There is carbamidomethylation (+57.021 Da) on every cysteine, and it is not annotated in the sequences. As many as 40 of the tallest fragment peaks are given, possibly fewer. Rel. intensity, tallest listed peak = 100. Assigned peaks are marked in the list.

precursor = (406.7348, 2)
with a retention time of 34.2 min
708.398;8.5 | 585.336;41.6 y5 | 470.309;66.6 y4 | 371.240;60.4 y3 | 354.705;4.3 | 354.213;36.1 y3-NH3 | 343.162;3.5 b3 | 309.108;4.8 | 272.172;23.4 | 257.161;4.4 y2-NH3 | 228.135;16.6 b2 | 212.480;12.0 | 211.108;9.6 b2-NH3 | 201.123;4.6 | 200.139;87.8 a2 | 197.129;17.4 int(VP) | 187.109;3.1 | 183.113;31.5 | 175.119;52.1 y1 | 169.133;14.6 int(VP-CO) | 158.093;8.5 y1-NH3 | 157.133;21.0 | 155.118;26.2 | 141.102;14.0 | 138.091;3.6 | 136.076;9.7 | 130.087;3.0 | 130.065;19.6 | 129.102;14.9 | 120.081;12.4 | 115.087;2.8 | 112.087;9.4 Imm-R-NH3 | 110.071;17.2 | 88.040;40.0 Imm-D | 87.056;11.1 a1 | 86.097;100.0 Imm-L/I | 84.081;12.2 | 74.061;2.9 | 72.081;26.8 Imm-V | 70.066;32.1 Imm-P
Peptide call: NLDVPVR (85%)
Mods: none
Elemental formula: C35H61N11O11
Calculated mass: 811.4552 Da
Intensity explained: 72%
Bonds covered: 4 of 6
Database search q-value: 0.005
Observed mass: 811.455 Da
Order taken from the database: N1-L2, P5-V6

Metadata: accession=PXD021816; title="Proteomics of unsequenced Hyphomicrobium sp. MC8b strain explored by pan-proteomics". Sampled organism(s): Hyphomicrobium sp. MC8b. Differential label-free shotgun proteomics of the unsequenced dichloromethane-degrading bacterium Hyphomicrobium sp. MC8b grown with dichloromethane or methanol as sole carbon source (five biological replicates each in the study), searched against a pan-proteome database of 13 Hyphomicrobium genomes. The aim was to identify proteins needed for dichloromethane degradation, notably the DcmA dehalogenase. Sample conditions: strain: MC8b; material: cells; medium: mineral minimal medium; time: exponential phase; genome: PRJEB40967. The digesting enzyme was trypsin. Data were collected on Q Exactive HF.